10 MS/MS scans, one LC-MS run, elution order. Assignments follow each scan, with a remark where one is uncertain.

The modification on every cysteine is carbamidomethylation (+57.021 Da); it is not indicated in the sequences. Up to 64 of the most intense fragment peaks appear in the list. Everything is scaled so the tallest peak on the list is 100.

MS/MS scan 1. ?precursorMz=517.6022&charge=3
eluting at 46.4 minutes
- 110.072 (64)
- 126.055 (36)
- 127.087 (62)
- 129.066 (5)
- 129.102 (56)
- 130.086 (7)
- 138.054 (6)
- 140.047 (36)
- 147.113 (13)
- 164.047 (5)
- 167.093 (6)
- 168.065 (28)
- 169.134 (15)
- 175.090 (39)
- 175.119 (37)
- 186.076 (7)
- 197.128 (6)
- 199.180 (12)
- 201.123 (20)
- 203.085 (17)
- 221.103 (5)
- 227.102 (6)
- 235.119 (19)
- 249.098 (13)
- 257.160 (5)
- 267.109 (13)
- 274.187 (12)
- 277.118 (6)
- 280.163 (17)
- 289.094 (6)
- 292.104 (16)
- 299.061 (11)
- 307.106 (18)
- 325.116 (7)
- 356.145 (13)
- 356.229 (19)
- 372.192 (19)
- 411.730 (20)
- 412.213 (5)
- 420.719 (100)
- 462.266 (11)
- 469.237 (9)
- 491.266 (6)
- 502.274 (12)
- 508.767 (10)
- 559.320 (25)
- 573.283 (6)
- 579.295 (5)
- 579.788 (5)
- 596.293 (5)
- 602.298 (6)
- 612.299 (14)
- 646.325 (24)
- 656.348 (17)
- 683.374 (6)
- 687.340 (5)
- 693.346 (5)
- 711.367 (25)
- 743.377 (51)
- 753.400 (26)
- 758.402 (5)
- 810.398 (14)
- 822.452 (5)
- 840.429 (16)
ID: AGKVPEEPPSQQQR
Confidence: confident, 99%
Explained peaks: 129.066 b2, 175.119 y1, 257.160 b3, 356.145 internal PEE, 356.229 b4, 372.192 y6++, 420.719 y7++, 646.325 y5, 683.374 a7, 711.367 b7, 743.377 y6, 840.429 y7

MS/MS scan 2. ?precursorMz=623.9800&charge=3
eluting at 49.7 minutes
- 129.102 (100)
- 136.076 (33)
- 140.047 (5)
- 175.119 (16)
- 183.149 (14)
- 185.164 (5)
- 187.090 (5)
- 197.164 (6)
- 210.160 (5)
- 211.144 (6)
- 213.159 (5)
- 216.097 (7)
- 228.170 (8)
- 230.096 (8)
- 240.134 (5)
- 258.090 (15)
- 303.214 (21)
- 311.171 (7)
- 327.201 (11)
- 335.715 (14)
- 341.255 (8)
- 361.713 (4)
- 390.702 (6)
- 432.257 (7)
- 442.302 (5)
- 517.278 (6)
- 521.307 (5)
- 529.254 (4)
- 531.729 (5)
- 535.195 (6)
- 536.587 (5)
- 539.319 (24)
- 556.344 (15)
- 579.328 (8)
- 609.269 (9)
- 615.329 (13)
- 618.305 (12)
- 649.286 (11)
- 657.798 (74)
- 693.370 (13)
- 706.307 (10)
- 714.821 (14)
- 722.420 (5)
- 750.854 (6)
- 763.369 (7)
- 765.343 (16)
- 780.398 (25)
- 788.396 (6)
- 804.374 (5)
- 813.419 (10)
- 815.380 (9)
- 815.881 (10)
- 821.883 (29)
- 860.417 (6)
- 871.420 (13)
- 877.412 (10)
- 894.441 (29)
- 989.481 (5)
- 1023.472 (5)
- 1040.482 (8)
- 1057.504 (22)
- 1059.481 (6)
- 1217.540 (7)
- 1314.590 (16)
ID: KVITNPCYNSNFEKR
Confidence: confident, 99%
Explained peaks: 136.076 immonium Y, 175.119 y1, 185.164 internal VI-CO, 210.160 b2-H2O, 211.144 b2-NH3, 213.159 internal VI, 216.097 internal TN, 228.170 b2, 230.096 internal PC-CO, 258.090 internal PC, 303.214 y2, 327.201 b6++, 341.255 b3, 390.702 y6++, 432.257 y3, 442.302 b4, 529.254 y8++, 535.195 internal NPCY, 539.319 b5-NH3, 556.344 b5, 579.328 y4, 609.269 y9++, 618.305 precursor-NH3+++, 649.286 y10-NH3++, 657.798 y10++, 693.370 y5, 706.307 y11-NH3++, 714.821 y11++, 763.369 y6-NH3, 765.343 y12++, 780.398 y6, 813.419 b7, 821.883 y13++, 871.420 y14++, 877.412 y7-NH3, 894.441 y7, 1040.482 y8-NH3, 1057.504 y8, 1217.540 y9, 1314.590 y10

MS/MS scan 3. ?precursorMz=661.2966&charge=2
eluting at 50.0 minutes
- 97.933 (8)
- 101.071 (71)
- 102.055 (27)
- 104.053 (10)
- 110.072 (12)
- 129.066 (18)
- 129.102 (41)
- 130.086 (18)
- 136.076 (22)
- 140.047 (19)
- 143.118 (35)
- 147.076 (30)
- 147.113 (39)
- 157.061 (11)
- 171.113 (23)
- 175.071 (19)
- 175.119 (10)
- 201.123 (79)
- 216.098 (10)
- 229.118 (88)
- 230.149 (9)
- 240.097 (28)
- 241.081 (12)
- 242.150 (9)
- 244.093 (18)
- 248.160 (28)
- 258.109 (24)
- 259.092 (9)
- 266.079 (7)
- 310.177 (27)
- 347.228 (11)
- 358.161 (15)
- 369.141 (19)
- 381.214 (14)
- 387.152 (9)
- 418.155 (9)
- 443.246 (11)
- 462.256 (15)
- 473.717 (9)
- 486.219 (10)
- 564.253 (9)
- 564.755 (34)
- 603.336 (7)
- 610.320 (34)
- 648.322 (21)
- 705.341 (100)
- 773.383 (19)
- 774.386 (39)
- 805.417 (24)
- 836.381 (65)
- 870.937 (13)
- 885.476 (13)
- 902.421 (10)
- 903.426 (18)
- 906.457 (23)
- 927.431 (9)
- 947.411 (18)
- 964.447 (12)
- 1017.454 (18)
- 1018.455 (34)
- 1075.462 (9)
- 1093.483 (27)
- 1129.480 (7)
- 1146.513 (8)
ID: VEEQMGGEDVTK
Confidence: fairly confident, 90%
Explained peaks: 101.071 immonium Q, 102.055 immonium E, 104.053 immonium M, 129.102 y1-H2O, 130.086 y1-NH3, 147.113 y1, 201.123 a2, 229.118 b2, 230.149 y2-H2O, 240.097 internal EQ-H2O, 241.081 internal EE-H2O, 244.093 internal GGE, 248.160 y2, 258.109 internal EQ, 259.092 internal EE, 347.228 y3, 358.161 b3, 369.141 internal EEQ-H2O, 387.152 internal EEQ, 462.256 y4, 473.717 y9-H2O++, 486.219 b4, 648.322 y6, 705.341 y7, 836.381 y8, 947.411 y9-NH3, 964.447 y9, 1093.483 y10

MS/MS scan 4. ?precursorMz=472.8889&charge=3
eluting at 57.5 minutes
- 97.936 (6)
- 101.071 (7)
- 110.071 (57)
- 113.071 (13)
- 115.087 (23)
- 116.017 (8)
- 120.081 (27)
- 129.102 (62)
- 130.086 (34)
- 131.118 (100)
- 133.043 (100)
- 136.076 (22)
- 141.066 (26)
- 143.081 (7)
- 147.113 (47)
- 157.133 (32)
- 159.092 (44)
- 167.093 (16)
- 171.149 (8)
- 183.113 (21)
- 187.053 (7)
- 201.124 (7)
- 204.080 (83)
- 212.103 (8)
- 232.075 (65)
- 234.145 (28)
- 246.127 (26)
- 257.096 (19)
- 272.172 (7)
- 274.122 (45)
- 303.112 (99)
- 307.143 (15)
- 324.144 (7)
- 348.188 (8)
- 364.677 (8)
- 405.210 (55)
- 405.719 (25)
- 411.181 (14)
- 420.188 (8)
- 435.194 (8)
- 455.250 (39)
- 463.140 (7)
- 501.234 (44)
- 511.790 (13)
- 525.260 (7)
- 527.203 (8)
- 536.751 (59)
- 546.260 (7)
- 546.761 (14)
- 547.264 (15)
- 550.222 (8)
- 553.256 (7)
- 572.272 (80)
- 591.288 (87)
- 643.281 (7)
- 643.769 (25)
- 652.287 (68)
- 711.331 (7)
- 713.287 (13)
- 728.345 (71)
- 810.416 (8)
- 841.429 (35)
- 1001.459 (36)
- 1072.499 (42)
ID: ICAACLHWGNSK
Confidence: confident, 99%
Explained peaks: 110.071 immonium H, 115.087 internal AA-CO, 129.102 y1-H2O, 130.086 y1-NH3, 133.043 immonium C(cam), 143.081 internal AA, 147.113 y1, 159.092 immonium W, 204.080 internal CA-CO, 232.075 internal CA, 234.145 y2, 246.127 a2, 274.122 b2, 303.112 internal CAA, 324.144 internal HW, 348.188 y3, 364.677 y6++, 405.210 y4, 411.181 internal CLH, 435.194 y11+++, 463.140 internal CAAC, 501.234 y8++, 536.751 y9++, 572.272 y10++, 591.288 y5, 643.281 y11-H2O++, 643.769 y11-NH3++, 652.287 y11++, 728.345 y6, 841.429 y7, 1001.459 y8, 1072.499 y9

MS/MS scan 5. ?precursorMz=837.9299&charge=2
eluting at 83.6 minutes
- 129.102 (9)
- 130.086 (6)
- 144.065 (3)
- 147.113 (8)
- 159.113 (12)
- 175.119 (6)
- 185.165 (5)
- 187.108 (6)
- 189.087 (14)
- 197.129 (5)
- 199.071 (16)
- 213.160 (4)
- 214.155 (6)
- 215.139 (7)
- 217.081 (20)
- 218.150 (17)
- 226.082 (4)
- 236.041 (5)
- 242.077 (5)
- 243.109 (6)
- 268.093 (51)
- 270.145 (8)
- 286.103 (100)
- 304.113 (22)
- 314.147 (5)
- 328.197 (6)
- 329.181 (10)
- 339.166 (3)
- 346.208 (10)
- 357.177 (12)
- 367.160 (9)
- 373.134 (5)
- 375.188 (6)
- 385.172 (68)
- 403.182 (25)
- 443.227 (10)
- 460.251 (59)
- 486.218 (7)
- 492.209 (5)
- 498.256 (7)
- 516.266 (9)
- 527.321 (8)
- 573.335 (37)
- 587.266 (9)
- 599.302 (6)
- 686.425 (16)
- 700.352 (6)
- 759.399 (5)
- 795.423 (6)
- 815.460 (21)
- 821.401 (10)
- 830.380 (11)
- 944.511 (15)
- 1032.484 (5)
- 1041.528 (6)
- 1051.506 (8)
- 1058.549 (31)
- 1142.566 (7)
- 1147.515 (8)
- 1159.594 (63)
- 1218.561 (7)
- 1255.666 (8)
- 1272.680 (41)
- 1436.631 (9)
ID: DTSVLTNEEIINQAK
Confidence: confident, 99%
Explained peaks: 129.102 y1-H2O, 130.086 y1-NH3, 147.113 y1, 159.113 internal SV-CO, 185.165 internal VL-CO, 187.108 internal SV, 189.087 a2, 197.129 internal LT-H2O, 199.071 b2-H2O, 213.160 internal VL, 215.139 internal LT, 217.081 b2, 218.150 y2, 243.109 internal NQ, 286.103 b3-H2O, 304.113 b3, 314.147 internal NQA, 328.197 y3-H2O, 329.181 y3-NH3, 346.208 y3, 373.134 internal NEE, 375.188 a4, 385.172 b4-H2O, 403.182 b4, 443.227 y4-NH3, 460.251 y4, 486.218 internal NEEI, 498.256 b5-H2O, 516.266 b5, 573.335 y5, 599.302 b6-H2O, 686.425 y6, 815.460 y7, 944.511 y8, 1041.528 y9-NH3, 1058.549 y9, 1142.566 y10-NH3, 1159.594 y10, 1272.680 y11

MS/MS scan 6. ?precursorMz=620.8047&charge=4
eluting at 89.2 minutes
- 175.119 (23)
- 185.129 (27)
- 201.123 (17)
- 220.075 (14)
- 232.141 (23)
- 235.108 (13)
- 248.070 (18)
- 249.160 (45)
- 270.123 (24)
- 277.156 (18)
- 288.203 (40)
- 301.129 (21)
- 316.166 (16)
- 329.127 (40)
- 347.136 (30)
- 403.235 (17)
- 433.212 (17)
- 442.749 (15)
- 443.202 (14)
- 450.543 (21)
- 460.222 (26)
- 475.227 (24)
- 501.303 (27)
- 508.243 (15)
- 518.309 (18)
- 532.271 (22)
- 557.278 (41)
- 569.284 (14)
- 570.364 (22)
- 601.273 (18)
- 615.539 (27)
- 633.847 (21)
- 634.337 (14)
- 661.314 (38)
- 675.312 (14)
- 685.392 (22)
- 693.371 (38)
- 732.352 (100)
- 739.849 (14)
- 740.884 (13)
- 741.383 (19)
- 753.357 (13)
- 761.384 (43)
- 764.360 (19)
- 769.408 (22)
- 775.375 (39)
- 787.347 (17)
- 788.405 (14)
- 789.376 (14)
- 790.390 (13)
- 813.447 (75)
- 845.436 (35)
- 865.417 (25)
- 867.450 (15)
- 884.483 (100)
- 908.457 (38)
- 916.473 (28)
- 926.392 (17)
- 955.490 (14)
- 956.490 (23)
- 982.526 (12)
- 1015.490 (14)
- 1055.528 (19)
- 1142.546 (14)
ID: LADHPTEPCTIKDVVTDLQDGR
Confidence: leaning, 75%
Close rivals: SLYSGSSDTDSLAFKEVAVNSFR [doubtful, 5%]
Another sequence also explains some of the peaks.
Explained peaks, assuming the first: 175.119 y1, 185.129 b2, 232.141 y2, 475.227 y4, 739.849 b13++, 764.360 b7

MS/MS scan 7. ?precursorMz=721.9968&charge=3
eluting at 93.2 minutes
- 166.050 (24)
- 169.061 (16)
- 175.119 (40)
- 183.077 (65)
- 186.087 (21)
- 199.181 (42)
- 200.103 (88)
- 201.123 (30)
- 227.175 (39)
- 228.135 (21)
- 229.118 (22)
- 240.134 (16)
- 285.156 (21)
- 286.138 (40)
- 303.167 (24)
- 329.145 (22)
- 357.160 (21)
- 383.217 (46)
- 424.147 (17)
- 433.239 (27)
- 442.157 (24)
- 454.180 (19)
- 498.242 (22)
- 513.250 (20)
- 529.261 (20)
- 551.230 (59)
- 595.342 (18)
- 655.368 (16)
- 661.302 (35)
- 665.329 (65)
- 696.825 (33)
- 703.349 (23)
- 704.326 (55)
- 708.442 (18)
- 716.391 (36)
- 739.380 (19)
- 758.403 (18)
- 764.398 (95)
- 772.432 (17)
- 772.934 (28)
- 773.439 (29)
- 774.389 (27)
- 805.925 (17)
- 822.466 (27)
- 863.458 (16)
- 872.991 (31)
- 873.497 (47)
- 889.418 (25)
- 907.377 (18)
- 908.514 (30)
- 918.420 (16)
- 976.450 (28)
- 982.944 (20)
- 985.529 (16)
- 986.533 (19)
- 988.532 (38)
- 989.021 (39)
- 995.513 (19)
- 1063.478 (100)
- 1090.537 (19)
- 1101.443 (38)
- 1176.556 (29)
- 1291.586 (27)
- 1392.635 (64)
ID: AQEDNTITDISSDLYDHAR
Confidence: confident, 99%
Explained peaks: 175.119 y1, 183.077 b2-NH3, 200.103 b2, 329.145 b3, 383.217 y3, 498.242 y4, 661.302 y5, 696.825 y12++, 774.389 y6, 889.418 y7, 918.420 y16++, 976.450 y8, 982.944 y17++, 1063.478 y9, 1176.556 y10, 1291.586 y11, 1392.635 y12

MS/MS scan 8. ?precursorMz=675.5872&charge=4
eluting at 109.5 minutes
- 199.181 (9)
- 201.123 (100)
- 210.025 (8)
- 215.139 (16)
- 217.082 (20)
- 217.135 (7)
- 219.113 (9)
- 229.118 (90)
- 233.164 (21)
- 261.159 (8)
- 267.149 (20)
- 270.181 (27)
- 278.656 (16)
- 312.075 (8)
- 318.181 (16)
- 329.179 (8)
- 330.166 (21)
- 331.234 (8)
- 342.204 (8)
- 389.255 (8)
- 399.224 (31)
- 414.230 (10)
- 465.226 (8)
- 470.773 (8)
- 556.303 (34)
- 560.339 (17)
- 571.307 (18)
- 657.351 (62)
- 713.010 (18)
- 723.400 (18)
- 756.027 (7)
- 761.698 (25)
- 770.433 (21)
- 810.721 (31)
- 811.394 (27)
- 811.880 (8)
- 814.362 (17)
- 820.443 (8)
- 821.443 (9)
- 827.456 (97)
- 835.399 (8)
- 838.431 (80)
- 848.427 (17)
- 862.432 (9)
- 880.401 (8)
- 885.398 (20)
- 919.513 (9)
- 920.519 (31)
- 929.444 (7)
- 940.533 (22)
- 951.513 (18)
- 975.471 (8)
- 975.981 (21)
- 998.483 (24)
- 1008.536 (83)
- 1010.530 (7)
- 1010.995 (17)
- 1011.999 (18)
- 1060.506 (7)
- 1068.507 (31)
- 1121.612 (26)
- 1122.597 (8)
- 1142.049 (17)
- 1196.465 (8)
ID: VGLFFDAGSRYETDSNLGITHMLR
Confidence: confident, 99%
Explained peaks: 270.181 b3, 278.656 y4++, 318.181 internal GLF, 329.179 y5++, 414.230 y7++, 470.773 y8++, 556.303 y4, 571.307 y10++, 657.351 y5, 761.698 y20+++, 770.433 y6, 810.721 y21+++, 814.362 b15-H2O++, 827.456 y7, 848.427 y22+++, 880.401 b16++, 940.533 y8, 975.471 y17++, 1010.995 y18++, 1068.507 y19++, 1142.049 y20++

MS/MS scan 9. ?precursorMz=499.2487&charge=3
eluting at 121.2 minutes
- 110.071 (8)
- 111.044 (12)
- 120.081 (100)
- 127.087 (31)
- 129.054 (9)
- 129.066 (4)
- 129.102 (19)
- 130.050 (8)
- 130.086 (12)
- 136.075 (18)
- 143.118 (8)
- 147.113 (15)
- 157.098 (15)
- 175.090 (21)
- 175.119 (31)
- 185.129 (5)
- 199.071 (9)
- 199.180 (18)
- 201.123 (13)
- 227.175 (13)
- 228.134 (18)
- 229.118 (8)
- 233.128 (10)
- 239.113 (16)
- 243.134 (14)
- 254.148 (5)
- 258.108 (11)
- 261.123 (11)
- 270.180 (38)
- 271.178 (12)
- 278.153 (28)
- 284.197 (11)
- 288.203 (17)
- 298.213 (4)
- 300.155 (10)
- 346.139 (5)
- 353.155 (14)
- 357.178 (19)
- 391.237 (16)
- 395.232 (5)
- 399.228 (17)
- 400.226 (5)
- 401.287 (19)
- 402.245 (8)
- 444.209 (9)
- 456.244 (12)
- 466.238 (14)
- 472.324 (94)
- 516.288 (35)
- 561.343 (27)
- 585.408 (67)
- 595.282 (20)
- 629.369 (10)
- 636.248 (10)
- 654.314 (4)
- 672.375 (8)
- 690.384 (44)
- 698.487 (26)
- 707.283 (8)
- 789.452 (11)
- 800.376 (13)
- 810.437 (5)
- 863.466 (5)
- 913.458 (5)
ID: AMGDFGGAVEGLLMK
Confidence: confident, 99%
Explained peaks: 120.081 immonium F, 129.102 y1-H2O, 130.086 y1-NH3, 147.113 y1, 175.090 a2, 228.134 internal GAV, 261.123 y2-NH3, 278.153 y2, 284.197 internal GLL, 300.155 internal AVE, 357.178 internal GAVE, 391.237 y3, 395.232 y7++, 561.343 y5, 636.248 b7, 672.375 y6-H2O, 690.384 y6, 707.283 b8, 789.452 y7

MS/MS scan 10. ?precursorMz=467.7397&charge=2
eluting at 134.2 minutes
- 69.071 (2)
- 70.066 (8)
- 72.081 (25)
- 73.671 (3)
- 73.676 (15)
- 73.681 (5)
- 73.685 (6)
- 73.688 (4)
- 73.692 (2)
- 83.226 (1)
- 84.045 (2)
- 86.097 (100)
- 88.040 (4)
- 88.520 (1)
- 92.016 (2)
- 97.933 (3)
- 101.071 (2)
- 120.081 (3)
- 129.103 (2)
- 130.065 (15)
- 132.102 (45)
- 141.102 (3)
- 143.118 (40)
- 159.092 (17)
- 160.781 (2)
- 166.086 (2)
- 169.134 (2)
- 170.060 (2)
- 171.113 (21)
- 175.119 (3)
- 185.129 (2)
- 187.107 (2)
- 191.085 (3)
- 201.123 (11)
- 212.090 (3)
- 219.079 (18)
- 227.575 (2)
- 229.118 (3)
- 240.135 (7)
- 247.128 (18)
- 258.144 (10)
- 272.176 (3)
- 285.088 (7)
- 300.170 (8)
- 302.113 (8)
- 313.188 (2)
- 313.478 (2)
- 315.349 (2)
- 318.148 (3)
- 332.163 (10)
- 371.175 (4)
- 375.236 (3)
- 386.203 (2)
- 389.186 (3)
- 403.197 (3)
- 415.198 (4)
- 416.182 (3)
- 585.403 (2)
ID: AVSMLWDI
Confidence: fairly confident, 95%
Explained peaks: 72.081 immonium V, 86.097 immonium L/I, 88.040 immonium D, 132.102 y1, 143.118 a2, 159.092 immonium W, 171.113 b2, 187.107 internal VS, 191.085 internal SM-CO, 219.079 internal SM, 229.118 y2-H2O, 240.135 b3-H2O, 247.128 y2, 258.144 b3, 272.176 internal LW-CO, 300.170 internal LW, 302.113 internal WD, 318.148 internal VSM, 332.163 internal SML, 371.175 b4-H2O, 389.186 b4, 415.198 y3-H2O

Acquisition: The sample originates from Nematostella vectensis. Proteins were digested with trypsin. Instrument: Q Exactive, HCD.